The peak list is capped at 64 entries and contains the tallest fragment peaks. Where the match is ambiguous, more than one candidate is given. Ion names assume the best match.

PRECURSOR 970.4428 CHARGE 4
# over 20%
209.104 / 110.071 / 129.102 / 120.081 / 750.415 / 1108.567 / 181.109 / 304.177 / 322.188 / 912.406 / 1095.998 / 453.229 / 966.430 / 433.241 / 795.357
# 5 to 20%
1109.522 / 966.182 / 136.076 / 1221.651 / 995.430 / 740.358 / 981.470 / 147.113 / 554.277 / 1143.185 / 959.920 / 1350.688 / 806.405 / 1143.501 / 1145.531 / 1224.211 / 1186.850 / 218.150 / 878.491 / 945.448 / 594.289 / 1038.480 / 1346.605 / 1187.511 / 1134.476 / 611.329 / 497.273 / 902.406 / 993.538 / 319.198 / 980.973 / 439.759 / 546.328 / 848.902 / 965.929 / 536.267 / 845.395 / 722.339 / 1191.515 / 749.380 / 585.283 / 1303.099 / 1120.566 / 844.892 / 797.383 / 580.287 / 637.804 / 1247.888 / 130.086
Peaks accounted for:
ion	m/z
b2	209.104
immonium H	110.071
y1-H2O	129.102
immonium F	120.081
y7	750.415
y10	1108.567
a2	181.109
b3-H2O	304.177
b3	322.188
b8	912.406
y19++	1095.998
b4	453.229
precursor-NH3++++ iso1	966.430
y4	433.241
b14++	795.357
precursor-NH3++++	966.182
immonium Y	136.076
y11	1221.651
b18++	995.430
b6	740.358
y17++ iso1	981.470
y1	147.113
b5	554.277
b17++	959.920
y12	1350.688
y14++	806.405
y20++	1145.531
y2	218.150
y16++	945.448
b10++	594.289
y18++	1038.480
y24++	1346.605
b20++	1134.476
y11++	611.329
y9++	497.273
b16++	902.406
y9	993.538
y3	319.198
y17++	980.973
y8++	439.759
y5	546.328
b5-H2O	536.267
b15++ iso1	845.395
b6-H2O	722.339
b21++	1191.515
y13++	749.380
b10-H2O++	585.283
b15++	844.892
b7	797.383
b11++	637.804
y1-NH3	130.086
Possible sequences:
* HALMTWGDKFSGEEVDDAYDNFEIDDKGFINTAK (99%)
PTMs: none
Calculated monoisotopic mass: 3877.7417 Da
Precursor mass error: +0.1 ppm
Matched intensity: 86%
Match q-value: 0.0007

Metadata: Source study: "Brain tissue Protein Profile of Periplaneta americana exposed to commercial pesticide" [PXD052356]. organism=Periplaneta americana. Proteome of brain tissue from American cockroaches killed by exposure to a commercial pesticide (Laxman Rekha) was profiled to identify proteins expressed under pesticide stress. A single pooled brain lysate from treated insects was analysed. The sample: material: brain tissue; treatment: commercial pesticide (Laxman Rekha). Digestion: trypsin. Instrument used: Q Exactive. Fragmentation used: HCD.